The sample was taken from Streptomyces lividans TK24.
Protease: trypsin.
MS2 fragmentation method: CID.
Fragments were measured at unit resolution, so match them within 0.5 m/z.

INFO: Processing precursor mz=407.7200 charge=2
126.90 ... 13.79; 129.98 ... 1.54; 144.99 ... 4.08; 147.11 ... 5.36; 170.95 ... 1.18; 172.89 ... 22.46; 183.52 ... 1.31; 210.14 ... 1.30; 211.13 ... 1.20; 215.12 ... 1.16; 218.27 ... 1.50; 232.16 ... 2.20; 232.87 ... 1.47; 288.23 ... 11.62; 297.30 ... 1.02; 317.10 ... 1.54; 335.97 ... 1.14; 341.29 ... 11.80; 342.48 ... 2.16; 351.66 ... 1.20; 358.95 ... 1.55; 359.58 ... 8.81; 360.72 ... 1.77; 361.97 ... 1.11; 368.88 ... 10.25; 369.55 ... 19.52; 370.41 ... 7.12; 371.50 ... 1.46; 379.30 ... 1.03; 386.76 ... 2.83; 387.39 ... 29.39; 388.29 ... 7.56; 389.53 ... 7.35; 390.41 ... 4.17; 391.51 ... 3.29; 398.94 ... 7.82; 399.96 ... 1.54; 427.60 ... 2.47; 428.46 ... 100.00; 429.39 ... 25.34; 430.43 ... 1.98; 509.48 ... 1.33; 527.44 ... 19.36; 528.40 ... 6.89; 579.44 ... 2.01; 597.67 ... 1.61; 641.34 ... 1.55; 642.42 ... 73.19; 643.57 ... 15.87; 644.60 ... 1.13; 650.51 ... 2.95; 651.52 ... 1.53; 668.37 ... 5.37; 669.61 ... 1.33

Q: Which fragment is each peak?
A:
147.11: y1
428.46: y4
527.44: y5
642.42: y6
172.89: b2
288.23: b3
387.39: b4
668.37: b7
579.44: b6-H2O
650.51: b7-H2O
144.99: a2
398.94: p-H2O++
388.29: b4 isotope
429.39: y4 isotope
528.40: y5 isotope
643.57: y6 isotope
651.52: b7-H2O isotope

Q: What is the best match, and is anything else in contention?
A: GDDVPLAK
Estimated probability: 0.99

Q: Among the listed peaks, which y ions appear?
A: y1, y4, y5 and y6.

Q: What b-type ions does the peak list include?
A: b2, b3, b4 and b7.